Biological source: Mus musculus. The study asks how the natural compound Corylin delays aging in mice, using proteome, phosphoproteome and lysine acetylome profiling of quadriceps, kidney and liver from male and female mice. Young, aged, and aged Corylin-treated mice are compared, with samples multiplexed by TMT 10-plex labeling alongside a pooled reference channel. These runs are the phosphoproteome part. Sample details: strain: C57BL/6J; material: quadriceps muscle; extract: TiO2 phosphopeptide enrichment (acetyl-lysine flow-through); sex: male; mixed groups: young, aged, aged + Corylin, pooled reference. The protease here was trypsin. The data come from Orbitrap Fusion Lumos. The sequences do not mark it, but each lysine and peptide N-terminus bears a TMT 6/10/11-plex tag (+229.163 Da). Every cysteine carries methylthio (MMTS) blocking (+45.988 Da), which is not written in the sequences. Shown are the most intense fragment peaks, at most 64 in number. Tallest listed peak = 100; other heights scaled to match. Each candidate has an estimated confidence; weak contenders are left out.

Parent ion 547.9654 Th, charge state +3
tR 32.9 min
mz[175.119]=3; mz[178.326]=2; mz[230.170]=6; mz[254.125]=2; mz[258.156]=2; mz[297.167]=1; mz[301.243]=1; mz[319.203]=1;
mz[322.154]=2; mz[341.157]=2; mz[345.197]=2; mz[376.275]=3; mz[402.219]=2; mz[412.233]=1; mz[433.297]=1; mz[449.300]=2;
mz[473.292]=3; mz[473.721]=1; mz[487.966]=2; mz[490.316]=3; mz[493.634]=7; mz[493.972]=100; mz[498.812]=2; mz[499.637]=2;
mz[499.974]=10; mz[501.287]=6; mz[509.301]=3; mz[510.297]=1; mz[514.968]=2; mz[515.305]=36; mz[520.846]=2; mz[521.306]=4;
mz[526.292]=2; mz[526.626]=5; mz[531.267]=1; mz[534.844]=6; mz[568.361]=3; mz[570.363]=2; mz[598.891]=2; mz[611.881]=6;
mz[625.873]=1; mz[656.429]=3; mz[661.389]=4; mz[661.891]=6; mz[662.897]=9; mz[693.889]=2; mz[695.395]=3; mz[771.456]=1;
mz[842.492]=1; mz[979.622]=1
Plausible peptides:
* DGVPLKAT[Phospho]M[Oxidation]R	99%
PTMs: phosphorylation on T8 and oxidation on M9
Calculated mass: 1640.8727 Da
Mass error: +1.0 ppm
Matched intensity: 27%
Backbone bonds with an ion: 7 of 9
Species: Mus musculus
Observed mass: 1640.874 Da
Matched peaks: y1 175.119, tag ion 230.170, y2-CH4SO 258.156, y2 322.154, b1 345.197, b2 402.219, a3 473.292, b3 501.287, precursor-H3PO4 3+ 515.305, b6 2+ 534.844, b7 2+ 570.363, b8-H3PO4 2+ 611.881